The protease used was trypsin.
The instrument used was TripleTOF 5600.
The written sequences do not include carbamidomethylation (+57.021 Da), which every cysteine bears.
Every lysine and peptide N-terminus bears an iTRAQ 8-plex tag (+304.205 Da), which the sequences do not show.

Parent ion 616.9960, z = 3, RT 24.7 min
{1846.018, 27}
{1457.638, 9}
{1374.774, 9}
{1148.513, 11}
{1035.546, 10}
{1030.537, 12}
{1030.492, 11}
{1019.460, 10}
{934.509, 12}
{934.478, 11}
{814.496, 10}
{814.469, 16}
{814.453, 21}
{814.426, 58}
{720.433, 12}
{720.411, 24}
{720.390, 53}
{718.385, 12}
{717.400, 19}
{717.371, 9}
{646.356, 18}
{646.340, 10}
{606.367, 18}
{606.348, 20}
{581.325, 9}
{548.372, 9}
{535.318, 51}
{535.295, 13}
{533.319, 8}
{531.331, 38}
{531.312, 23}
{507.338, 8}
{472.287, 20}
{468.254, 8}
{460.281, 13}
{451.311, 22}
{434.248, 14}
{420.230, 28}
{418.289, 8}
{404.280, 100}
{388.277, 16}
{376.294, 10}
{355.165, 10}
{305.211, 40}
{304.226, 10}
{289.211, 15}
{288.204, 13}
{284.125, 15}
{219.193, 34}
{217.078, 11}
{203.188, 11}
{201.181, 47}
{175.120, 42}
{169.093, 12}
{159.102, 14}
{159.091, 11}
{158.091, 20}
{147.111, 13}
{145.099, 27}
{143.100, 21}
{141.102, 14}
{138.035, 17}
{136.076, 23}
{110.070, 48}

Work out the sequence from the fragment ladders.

Precursor record: m/z 616.9960 | charge 3+ | neutral mass 1847.966 Da.

The y series goes from the C-terminus, and its starting value is water plus a proton (19.018):
y1 175.120: +156.102 = R
y? 460.281: +285.161 = tentatively E + R, or V + W, order unknown
y? 531.331: +71.050 = A
y? 646.356: +115.025 = D
y? 717.400: +71.044 = A
y? 814.453: +97.053 = P
y? 1030.537: +216.084 = tentatively D + T, or E + S, order unknown
Subtracting the last y ion from MH+: 818.44 = a gap (residues unknown)

b series read N-terminus first; origin at a proton (1.007):
b1 404.280: +403.273 = V with the terminal +304.21
b2 535.318: +131.038 = M
b3 606.367: +71.049 = A
b4 720.411: +114.044 = N
b6 934.509: +214.098 = tentatively D + V, order unknown
b7 1035.546: +101.037 = T

b 720.411 plus y 1030.537 differs from the neutral mass plus two protons by 99.03 = V
b 934.509 plus y 1030.537 differs from the neutral mass plus two protons by 115.07 = D

The steps fix VMANVDTPADA<285.161>R, where a mass stands for residues that they leave open.

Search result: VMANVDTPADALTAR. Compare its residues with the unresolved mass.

The gap of 285.161 is LTA, calculated 285.169.
Peptide mass: 1847.972 Da (calculated).

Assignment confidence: almost certain
Peak labels: 175.120 [y1], 460.281 [y4], 531.331 [y5], 646.356 [y6], 717.400 [y7], 814.453 [y8], 1030.537 [y10], 404.280 [b1], 535.318 [b2], 606.367 [b3], 720.411 [b4], 934.509 [b6], 1035.546 [b7], 158.091 [y1-NH3], 376.294 [a1], 507.338 [a2], 284.125 [int PAD], 355.165 [int PADA], 468.254 [int PADAL]